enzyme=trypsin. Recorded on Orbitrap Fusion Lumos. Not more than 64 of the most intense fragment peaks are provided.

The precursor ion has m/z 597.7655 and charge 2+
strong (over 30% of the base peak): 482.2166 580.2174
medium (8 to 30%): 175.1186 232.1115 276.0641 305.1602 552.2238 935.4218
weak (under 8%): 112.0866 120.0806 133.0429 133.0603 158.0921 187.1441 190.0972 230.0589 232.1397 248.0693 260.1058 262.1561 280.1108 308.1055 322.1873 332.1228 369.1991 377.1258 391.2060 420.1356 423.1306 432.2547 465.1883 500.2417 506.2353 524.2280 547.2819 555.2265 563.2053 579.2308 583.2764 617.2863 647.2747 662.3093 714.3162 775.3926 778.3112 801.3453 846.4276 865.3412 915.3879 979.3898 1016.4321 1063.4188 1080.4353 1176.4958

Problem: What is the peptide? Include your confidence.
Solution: {"C(cam)VC(cam)LDDKER": "confident, 99%"}

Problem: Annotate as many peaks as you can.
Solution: y1 at 175.1186, y3 at 432.2547, y4 at 547.2819, y5 at 662.3093, y6 at 775.3926, y7 at 935.4218, b2 at 260.1058, b3 at 420.1356, y1-NH3 at 158.0921, a1 at 133.0429, a2 at 232.1115, R-NH3 immonium at 112.0866

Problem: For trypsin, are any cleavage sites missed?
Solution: 1 left uncut: after K7.